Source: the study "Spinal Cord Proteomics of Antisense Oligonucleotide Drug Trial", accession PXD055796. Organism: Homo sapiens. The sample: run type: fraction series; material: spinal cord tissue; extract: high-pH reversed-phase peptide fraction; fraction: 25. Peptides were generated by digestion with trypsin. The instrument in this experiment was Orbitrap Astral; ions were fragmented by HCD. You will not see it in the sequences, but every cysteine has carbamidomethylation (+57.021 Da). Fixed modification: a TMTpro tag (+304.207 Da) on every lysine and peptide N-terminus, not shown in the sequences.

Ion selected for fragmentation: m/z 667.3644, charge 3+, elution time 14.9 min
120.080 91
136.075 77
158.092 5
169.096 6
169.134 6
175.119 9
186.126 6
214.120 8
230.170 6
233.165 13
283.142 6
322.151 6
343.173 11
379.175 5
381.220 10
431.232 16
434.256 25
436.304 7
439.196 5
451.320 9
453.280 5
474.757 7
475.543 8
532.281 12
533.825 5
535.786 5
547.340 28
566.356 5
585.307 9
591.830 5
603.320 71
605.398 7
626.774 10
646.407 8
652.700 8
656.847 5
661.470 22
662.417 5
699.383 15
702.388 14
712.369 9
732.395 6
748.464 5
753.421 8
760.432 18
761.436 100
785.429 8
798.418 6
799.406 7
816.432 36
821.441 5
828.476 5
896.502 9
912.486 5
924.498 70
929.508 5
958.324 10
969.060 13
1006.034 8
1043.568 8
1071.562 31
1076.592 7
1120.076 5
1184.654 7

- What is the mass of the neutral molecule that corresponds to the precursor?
  1999.071 Da, calculated as (m/z − 1.00728) × 3.

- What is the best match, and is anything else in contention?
  1. ELVDYFLNVATAQGR, 0.99

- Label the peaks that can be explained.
  120.080 is imm F, 136.075 is imm Y, 158.092 is y1-NH3, 175.119 is y1, 214.120 is NV internal, 343.173 is y3-NH3, 431.232 is y4, 434.256 is b1, 532.281 is y5, 547.340 is b2, 585.307 is y6-H2O, 603.320 is y6, 646.407 is b3, 702.388 is y7, 761.436 is b4, 798.418 is y8-H2O, 799.406 is y8-NH3, 816.432 is y8, 896.502 is a5, 912.486 is y9-NH3, 924.498 is b5, 929.508 is y9, 1043.568 is a6, 1071.562 is b6, 1076.592 is y10, 1184.654 is b7

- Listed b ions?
  b1, b2, b3, b4, b5, b6 and b7.

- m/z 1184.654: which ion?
  At m/z 1184.654: b7, corresponding to the first 7 residues (ELVDYFL), charge 1+.

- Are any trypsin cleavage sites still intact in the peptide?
  No missed sites.